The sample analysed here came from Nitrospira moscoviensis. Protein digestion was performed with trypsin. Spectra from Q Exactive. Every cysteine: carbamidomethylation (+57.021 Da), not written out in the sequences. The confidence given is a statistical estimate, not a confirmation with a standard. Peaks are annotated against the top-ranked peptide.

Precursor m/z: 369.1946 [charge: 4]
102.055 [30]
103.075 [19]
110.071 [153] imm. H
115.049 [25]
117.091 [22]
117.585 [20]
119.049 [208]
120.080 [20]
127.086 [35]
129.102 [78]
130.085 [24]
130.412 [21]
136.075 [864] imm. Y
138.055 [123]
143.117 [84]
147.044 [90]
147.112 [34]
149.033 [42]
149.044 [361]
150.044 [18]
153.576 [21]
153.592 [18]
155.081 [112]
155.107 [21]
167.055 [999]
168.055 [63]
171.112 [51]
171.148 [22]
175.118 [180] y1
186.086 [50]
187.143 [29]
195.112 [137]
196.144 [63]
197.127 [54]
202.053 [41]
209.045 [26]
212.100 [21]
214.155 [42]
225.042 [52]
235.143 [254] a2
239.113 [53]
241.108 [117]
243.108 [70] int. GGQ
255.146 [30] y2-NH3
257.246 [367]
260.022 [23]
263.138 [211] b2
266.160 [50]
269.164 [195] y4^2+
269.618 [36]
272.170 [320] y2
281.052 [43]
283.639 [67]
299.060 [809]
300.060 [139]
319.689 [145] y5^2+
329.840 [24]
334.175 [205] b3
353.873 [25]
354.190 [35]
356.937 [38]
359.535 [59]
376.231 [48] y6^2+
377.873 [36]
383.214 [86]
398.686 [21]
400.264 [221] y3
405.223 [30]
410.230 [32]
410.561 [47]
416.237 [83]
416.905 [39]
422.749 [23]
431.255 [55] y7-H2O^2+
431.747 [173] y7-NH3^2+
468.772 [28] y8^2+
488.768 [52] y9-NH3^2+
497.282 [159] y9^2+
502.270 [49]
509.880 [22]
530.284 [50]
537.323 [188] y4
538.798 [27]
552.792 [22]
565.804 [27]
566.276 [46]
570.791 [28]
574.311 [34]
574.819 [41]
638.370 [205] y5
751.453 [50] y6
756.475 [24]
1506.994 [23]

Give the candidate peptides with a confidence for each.
YVAM[+15.9949]GGQITHKPR - 0.99

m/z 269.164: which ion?
The peak at m/z 269.164 is assigned to y4^2+, which represents the last 4 residues (HKPR), charge 2+.